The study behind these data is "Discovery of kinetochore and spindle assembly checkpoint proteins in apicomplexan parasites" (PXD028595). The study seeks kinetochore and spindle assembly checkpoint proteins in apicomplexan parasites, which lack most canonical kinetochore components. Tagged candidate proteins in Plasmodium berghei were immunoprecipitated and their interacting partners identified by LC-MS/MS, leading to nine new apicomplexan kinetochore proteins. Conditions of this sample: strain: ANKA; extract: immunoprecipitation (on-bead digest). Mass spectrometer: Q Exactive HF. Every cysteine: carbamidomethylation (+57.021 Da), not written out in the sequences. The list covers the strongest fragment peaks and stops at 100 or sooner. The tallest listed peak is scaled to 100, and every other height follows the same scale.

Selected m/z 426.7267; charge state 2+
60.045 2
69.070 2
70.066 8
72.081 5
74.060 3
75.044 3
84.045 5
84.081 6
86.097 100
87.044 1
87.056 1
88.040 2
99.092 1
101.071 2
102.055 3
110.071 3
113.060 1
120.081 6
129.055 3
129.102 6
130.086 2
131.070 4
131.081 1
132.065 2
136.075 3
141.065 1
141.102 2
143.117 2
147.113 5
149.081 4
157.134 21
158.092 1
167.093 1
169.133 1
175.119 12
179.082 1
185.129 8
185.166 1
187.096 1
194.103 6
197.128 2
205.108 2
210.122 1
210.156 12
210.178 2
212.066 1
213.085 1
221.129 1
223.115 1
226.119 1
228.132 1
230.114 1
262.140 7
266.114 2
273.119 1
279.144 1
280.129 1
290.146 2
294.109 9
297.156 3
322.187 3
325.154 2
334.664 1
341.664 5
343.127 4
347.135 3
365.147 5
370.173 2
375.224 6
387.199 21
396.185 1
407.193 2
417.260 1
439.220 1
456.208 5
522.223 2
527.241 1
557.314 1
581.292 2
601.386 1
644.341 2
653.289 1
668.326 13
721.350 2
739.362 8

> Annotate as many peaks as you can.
{"y1": 175.119, "y5": 668.326, "y5++": 334.664, "y6": 739.362, "b2": 185.129, "y1-NH3": 158.092, "y6-H2O": 721.350, "a2": 157.134, "immonium L/I": 86.097}

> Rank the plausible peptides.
{"LAS[Phospho]LGRR": "high, 98%"}

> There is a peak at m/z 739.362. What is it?
m/z 739.362 is labelled y6, which refers to the last 6 residues (ASLGRR), charge 1+.

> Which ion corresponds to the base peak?
m/z: 86.097 | Ion: immonium L/I | Description: the immonium ion of leucine or isoleucine

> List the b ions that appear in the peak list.
b2.

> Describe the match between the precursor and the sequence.
The m/z should be 426.7262 in theory, so the error is +1.2 ppm.